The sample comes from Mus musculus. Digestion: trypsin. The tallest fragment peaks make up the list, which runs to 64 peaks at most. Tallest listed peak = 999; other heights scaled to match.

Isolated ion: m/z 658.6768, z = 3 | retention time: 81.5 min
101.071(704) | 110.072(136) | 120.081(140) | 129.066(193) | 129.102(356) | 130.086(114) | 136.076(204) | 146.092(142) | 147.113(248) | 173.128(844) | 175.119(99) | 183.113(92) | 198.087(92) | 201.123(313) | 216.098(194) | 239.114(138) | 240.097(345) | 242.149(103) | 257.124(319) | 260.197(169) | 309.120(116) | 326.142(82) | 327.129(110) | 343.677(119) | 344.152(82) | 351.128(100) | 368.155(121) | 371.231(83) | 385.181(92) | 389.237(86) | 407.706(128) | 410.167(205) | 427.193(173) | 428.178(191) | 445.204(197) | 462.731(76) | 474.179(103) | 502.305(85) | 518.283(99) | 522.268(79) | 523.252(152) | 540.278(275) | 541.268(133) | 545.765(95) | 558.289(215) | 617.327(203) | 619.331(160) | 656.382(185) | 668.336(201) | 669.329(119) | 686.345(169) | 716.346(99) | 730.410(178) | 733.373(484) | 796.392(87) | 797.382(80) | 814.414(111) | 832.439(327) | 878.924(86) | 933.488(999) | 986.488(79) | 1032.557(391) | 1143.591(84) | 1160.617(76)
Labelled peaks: 147.113 is y1 +K, 260.197 is y2 +L, 389.237 is y3 +E, 518.283 is y4 +E, 619.331 is y5 +T, 733.373 is y6 +N, 832.439 is y7 +V, 933.488 is y8 +T, 1032.557 is y9 +V, 1160.617 is y10 +Q, 216.098 is b2 +QS, 344.152 is b3 +Q, 445.204 is b4 +T, 558.289 is b5 +L, 686.345 is b6 +Q, 129.102 is y1-H2O, 130.086 is y1-NH3, 371.231 is y3-H2O, 716.346 is y6-NH3, 1143.591 is y10-NH3, 198.087 is b2-H2O, 326.142 is b3-H2O, 327.129 is b3-NH3, 427.193 is b4-H2O, 428.178 is b4-NH3, 540.278 is b5-H2O, 541.268 is b5-NH3, 668.336 is b6-H2O, 796.392 is b7-H2O, 797.382 is b7-NH3, 101.071 is a1, 173.128 is internal VT-CO, 183.113 is internal VT-H2O, 201.123 is internal VT, 242.149 is internal LQ, 257.124 is internal QQ, 385.181 is internal QQQ, 474.179 is internal NTEE
Putative peptide: QSQTLQQQVTVNTEELK, 0.99
Modified residues: none
Formula: C82H140N24O32
Theoretical neutral mass: 1973.0065 Da
Precursor error: +1.0 ppm
Explained intensity: 70%
Bond coverage: 15 of 16
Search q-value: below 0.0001